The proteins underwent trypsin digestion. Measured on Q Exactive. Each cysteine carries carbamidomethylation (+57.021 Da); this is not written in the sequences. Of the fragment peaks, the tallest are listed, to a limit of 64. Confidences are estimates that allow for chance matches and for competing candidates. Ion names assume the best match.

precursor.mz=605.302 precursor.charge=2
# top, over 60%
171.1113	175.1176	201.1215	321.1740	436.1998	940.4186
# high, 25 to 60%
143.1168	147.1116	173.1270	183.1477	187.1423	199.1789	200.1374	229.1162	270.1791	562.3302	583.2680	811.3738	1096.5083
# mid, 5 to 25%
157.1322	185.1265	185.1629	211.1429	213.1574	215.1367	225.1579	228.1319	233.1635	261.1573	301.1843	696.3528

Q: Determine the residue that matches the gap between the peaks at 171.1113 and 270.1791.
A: gap=99.0678; residue=valine (V); residue mass=99.0684

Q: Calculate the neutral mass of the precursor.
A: 1208.589 Da, from (m/z − 1.00728) × 2.

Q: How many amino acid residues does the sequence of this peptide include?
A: Peptide length = 11 residues.

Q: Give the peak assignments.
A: 147.11 [y1], 321.17 [y3], 436.20 [y4], 583.27 [y5], 696.35 [y6], 811.37 [y7], 940.42 [y8], 1096.51 [y10], 171.11 [b2], 270.18 [b3], 143.12 [a2], 201.12 [internal-VQ[+0.9840]-CO], 229.12 [internal-VQ[+0.9840]], 233.16 [internal-LF-CO], 261.16 [internal-LF]

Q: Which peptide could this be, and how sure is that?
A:
1. LGVQ[+0.9840]DLFN[+0.9840]SSK	0.99